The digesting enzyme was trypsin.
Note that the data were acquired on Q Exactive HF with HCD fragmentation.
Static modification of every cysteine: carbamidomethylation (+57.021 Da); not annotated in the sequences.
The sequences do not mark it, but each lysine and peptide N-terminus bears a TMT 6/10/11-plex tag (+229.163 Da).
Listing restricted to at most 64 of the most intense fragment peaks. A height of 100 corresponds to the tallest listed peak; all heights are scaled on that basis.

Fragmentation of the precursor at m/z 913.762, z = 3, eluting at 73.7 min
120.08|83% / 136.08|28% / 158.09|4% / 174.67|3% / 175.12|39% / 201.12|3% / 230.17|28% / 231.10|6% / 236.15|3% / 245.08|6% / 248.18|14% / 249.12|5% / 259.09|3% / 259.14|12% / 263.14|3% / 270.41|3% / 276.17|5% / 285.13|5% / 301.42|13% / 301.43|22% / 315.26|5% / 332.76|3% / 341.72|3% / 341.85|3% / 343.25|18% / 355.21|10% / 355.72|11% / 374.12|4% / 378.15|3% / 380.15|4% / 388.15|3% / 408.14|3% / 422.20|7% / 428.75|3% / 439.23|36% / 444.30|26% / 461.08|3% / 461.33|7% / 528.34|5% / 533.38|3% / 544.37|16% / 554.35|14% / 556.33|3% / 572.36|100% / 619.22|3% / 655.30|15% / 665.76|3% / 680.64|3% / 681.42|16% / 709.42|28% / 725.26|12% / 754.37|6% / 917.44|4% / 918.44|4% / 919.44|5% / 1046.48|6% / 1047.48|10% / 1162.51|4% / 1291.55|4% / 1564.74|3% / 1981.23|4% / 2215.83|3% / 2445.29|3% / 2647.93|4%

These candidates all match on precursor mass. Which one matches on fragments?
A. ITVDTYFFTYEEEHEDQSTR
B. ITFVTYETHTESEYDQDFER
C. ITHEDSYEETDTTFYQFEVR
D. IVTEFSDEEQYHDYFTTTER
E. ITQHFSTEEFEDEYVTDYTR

The answer is E. Number of matched b and y ions: 4 for A, 3 for B, 3 for C, 4 for D and 13 for E.

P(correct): 99%
Explained peaks: F immonium 120.08, Y immonium 136.08, y1-17 158.09, y1 175.12, internal VT 201.12, cleaved tag 230.17, internal TE 231.10, internal ED 245.08, internal EE 259.09, y2-17 259.14, internal YV 263.14, y2 276.17, internal HF 285.13, a1 315.26, b1 343.25, b4^2 355.21, internal EDE 374.12, internal TDY 380.15, internal DEY 408.14, y3-17 422.20, b5^2 428.75, y3 439.23, b2 444.30, a3 544.37, b3-18 554.35, b3 572.36, y5 655.30, a4 681.42, b4 709.42, y6 754.37, y7 917.44, y7 iso1 918.44, y8 1046.48